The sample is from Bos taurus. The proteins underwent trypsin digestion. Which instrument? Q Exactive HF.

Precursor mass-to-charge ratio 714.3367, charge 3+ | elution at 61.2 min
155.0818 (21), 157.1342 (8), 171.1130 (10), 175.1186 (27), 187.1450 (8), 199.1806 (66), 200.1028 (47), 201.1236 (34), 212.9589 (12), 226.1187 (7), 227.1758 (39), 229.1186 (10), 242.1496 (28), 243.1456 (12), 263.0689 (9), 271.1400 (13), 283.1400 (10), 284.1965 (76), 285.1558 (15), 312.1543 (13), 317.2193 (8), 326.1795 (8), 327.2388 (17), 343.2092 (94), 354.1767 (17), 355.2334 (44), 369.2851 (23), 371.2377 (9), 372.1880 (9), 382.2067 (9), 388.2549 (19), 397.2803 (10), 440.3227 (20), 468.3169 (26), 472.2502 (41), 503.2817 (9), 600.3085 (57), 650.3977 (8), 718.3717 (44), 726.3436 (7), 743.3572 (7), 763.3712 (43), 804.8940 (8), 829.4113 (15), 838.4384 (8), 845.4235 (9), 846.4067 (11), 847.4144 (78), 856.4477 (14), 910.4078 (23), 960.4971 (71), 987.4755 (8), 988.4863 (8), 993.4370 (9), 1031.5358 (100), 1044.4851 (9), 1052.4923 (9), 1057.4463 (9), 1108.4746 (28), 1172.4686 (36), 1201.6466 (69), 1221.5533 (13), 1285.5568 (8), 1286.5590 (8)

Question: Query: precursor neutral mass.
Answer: Evaluating 3 × (m/z − 1.00728) gives 2139.988 Da.

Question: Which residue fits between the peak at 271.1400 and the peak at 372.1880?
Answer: Subtraction gives 101.0480, which matches the residue mass of threonine (T) (101.0477).

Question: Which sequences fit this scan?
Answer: AGAATSLGNLLDM[Oxidation]M[Oxidation]YQEPAR (very strong)

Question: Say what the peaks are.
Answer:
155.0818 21 ?
157.1342 8 ?
171.1130 10 ?
175.1186 27 y1
187.1450 8 ?
199.1806 66 ?
200.1028 47 b3
201.1236 34 ?
212.9589 12 ?
226.1187 7 ?
227.1758 39 ?
229.1186 10 ?
242.1496 28 ?
243.1456 12 a4
263.0689 9 ?
271.1400 13 b4
283.1400 10 ?
284.1965 76 ?
285.1558 15 int LGN
312.1543 13 ?
317.2193 8 ?
326.1795 8 y3-NH3
327.2388 17 ?
343.2092 94 y3
354.1767 17 b5-H2O
355.2334 44 ?
369.2851 23 ?
371.2377 9 ?
372.1880 9 b5
382.2067 9 ?
388.2549 19 ?
397.2803 10 ?
440.3227 20 ?
468.3169 26 ?
472.2502 41 y4
503.2817 9 ?
600.3085 57 y5
650.3977 8 ?
718.3717 44 ?
726.3436 7 b9-NH3
743.3572 7 ?
763.3712 43 y6
804.8940 8 ?
829.4113 15 ?
838.4384 8 b10-H2O
845.4235 9 ?
846.4067 11 y7-CH4SO
847.4144 78 ?
856.4477 14 b10
910.4078 23 y7
960.4971 71 ?
987.4755 8 ?
988.4863 8 ?
993.4370 9 ?
1031.5358 100 ?
1044.4851 9 ?
1052.4923 9 ?
1057.4463 9 y8
1108.4746 28 y9-CH4SO
1172.4686 36 y9
1201.6466 69 ?
1221.5533 13 y10-CH4SO
1285.5568 8 y10
1286.5590 8 y10 iso1
Probably mixed in: ILGLAIESQDAGIK, charge 2, m/z 714.41; its peaks: b2 at 227.1758; b3 at 284.1965; y3 at 317.2193; y4 at 388.2549; b4 at 397.2803; b5 at 468.3169; y5 at 503.2817; y7 at 718.3717; y8 at 847.4144; y9 at 960.4971; y10 at 1031.5358; y12 at 1201.6466